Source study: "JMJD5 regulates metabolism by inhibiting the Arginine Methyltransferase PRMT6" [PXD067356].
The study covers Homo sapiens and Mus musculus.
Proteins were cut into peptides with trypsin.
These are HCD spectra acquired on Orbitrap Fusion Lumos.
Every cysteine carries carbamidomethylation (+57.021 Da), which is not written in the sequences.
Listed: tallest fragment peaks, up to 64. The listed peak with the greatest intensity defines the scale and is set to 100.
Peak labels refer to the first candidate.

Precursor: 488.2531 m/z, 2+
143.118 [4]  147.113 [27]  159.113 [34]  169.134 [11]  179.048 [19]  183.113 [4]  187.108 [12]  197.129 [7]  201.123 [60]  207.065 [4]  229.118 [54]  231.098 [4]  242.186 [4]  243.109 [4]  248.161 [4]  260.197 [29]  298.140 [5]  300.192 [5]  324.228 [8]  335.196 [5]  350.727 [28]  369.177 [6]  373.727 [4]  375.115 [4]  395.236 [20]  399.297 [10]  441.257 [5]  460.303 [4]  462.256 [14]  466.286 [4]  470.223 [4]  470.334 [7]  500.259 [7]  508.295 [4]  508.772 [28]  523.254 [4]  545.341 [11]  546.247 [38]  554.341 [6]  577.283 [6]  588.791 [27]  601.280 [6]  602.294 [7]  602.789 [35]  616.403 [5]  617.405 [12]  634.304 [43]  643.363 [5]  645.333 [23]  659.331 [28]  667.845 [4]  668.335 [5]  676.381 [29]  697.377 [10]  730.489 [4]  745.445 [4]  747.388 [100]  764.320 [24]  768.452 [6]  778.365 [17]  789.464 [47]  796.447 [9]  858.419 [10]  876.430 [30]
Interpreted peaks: 147.11 -> y1, 201.12 -> a2, 229.12 -> b2, 242.19 -> y2-H2O, 260.20 -> y2, 375.12 -> int(GDSD), 462.26 -> y4, 577.28 -> y5, 601.28 -> b6, 634.30 -> y6, 747.39 -> y7, 858.42 -> y8-H2O, 876.43 -> y8
Sequence: VELGDSDLK (confidence 0.99)
Modifications: none; Formula: C41H70N10O17; Theoretical neutral mass: 974.4920 Da; Error: -0.4 ppm; Explained intensity: 38%; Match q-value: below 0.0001; Source protein: Nuclear factor related to kappa-B-binding protein (NFRKB, Q6P4R8); Protein positions: 250-258; Taxon: Homo sapiens